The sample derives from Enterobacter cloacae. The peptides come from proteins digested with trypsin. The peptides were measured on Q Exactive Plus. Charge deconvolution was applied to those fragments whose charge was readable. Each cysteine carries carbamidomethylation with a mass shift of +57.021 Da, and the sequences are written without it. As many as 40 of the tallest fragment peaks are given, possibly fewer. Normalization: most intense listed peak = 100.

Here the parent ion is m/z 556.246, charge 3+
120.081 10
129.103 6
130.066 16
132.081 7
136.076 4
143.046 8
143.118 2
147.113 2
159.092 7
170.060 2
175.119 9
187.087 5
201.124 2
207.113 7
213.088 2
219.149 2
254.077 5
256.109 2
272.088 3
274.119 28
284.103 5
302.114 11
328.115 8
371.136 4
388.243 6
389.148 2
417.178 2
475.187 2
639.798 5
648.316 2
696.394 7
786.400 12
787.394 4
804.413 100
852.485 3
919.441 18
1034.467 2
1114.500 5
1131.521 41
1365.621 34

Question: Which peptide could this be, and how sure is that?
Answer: DWSFPDDPFGDGRR
Match confidence: 98%

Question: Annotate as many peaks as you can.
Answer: 804.413 y7, 1131.521 y10, 1365.621 y12, 274.119 a2, 919.441 y8, 786.400 y7-18, 302.114 b2, 120.081 immonium F, 175.119 y1, 328.115 int PDD, 159.092 immonium W, 388.243 y3, 639.798 y11^2+, 284.103 b2-18, 1114.500 y10-17, 787.394 y7-17, 371.136 b3-18, 417.178 int DPFG, 389.148 b3, 213.088 int PD, 1034.467 y9, 475.187 int FPDD